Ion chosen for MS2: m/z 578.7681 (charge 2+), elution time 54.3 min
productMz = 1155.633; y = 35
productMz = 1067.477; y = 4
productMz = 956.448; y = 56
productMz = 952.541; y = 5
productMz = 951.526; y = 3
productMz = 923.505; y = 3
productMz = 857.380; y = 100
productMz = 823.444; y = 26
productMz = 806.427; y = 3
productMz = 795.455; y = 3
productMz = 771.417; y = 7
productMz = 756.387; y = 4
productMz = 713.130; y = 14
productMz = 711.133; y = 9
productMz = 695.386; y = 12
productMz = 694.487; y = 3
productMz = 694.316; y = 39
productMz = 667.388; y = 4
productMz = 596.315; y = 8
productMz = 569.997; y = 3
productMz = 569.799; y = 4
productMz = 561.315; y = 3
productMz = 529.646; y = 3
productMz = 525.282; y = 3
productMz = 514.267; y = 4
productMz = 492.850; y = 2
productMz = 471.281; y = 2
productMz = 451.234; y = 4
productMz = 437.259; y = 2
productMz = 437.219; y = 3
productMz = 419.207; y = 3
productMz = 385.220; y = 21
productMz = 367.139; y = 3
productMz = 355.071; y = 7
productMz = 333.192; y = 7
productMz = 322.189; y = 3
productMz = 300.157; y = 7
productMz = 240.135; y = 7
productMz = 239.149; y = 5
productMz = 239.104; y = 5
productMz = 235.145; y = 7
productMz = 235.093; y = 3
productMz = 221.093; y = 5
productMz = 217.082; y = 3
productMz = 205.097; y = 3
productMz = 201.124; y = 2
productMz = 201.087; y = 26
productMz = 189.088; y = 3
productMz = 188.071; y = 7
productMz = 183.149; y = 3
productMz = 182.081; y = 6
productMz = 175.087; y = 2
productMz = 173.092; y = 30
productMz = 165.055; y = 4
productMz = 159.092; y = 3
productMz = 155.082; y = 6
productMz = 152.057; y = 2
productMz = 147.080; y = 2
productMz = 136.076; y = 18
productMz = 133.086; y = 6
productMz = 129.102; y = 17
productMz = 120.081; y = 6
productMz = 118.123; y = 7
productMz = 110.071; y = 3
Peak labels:
* 120.081 = immonium F
* 136.076 = immonium Y
* 173.092 = a2
* 201.087 = b2
* 300.157 = b3
* 322.189 = y2
* 451.234 = y3
* 694.316 = y5
* 857.380 = y6
* 956.448 = y7
* 1067.477 = y8-H2O
Peptide: AEVYDQERF 0.99
Mass error: +1.7 ppm; Share of listed intensity explained: 48%; Bonds covered: 5 of 8; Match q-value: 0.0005; Taxon: Homo sapiens; Precursor neutral mass: 1155.522 Da; Residues whose order the peaks leave open: A1-E2, D5-Q6, R8-F9
Likely interfering peptide: RLDPNVQKW (2+, m/z 578.32): y1 205.097, y2 333.192, b3 385.220, b5 596.315, b6 695.386, y6 771.417, b7 823.444

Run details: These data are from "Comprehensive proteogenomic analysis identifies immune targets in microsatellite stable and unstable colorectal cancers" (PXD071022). Species of origin: Homo sapiens. Sample details: material: primary tumor tissue (sigmoid colon); clinical group: colon adenocarcinoma; extract: HLA class I peptides (W6/32 immunoprecipitation). Protease: none. Spectrometer: Orbitrap Ascend.